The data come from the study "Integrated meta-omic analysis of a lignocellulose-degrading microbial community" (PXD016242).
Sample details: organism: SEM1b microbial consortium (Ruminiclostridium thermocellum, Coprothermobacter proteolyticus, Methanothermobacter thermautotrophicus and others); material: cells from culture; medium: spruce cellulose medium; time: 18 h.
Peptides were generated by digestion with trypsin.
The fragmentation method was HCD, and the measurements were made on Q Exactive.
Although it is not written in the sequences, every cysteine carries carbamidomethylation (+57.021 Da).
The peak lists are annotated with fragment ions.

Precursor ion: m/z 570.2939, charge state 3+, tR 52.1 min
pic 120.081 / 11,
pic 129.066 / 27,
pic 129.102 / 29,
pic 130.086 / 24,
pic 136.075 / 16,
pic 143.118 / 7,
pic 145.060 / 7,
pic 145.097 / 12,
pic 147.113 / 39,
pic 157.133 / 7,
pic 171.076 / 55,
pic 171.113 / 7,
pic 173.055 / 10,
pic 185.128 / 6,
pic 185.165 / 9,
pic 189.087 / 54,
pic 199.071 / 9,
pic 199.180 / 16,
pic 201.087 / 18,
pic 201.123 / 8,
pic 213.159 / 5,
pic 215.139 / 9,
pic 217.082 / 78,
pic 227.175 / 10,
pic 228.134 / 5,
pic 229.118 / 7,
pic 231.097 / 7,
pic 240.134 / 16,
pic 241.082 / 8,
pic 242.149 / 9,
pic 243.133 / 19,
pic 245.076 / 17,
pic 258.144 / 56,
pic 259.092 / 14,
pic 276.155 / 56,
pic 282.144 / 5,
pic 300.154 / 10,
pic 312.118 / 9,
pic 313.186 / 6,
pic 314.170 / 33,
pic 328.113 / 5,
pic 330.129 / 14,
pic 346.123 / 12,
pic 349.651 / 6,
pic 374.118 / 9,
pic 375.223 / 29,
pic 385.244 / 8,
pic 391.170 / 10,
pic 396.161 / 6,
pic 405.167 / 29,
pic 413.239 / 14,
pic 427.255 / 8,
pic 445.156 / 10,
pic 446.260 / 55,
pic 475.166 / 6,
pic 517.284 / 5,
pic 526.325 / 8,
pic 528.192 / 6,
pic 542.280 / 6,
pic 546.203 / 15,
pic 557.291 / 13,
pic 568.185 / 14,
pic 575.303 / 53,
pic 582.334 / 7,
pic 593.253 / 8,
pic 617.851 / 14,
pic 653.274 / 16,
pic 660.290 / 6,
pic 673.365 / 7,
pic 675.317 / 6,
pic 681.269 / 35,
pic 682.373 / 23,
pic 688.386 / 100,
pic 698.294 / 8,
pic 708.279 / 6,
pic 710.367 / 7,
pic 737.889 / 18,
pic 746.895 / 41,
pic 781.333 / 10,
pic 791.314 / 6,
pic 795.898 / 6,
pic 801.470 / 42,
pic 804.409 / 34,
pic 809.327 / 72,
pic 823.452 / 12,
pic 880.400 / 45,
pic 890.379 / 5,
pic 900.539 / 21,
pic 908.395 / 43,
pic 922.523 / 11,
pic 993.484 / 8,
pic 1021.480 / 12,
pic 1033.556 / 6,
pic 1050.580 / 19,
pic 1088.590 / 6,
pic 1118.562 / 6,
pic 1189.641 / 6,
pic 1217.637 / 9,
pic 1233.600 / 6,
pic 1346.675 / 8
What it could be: unassigned
Measured neutral mass: 1707.860 Da